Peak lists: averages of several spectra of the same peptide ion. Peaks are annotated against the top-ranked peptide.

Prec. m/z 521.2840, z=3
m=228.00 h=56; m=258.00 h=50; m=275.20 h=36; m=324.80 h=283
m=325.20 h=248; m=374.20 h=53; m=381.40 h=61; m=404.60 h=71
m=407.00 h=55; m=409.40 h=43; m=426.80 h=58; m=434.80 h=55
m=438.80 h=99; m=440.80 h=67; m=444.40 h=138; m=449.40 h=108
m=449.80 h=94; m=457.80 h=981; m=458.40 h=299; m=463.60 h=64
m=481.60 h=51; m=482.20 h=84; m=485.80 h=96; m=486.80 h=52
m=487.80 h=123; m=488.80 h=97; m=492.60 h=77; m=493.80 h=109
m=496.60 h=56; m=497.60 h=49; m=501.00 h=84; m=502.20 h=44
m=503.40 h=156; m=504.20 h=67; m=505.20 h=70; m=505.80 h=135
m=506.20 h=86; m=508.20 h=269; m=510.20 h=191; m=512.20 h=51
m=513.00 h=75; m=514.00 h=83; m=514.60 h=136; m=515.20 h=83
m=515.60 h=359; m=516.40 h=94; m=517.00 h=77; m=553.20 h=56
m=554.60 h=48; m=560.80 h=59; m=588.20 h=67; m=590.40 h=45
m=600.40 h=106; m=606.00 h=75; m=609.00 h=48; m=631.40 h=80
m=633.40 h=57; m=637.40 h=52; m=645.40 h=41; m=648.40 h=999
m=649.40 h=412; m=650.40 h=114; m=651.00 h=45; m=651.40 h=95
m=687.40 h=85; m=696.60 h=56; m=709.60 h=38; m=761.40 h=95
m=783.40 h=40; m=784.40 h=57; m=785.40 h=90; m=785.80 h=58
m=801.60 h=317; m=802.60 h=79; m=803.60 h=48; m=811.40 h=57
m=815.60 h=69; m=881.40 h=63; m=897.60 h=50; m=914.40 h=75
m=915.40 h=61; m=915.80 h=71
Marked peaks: 275.20 = y2 +QK, 648.40 = y5 +PFE, 324.80 = y5²⁺, 761.40 = y6 +L, 381.40 = y6²⁺, 487.80 = y8²⁺ +VN, 687.40 = b6, 801.60 = b7 +N, 457.80 = b8²⁺ +L, 506.20 = b9²⁺ +P, 631.40 = y5-NH3, 515.60 = precursor-H2O³⁺, 649.40 = y5+i, 802.60 = b7+i
ID: VNNLFVNLPFEQK (confidence 99%)
Mods: none
Chemical formula: C73H112N18O20
Explained intensity: 42%

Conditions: Organism: Danio rerio. MS/MS fragmentation: CID. The fragment scans are low resolution (about ±0.5 m/z).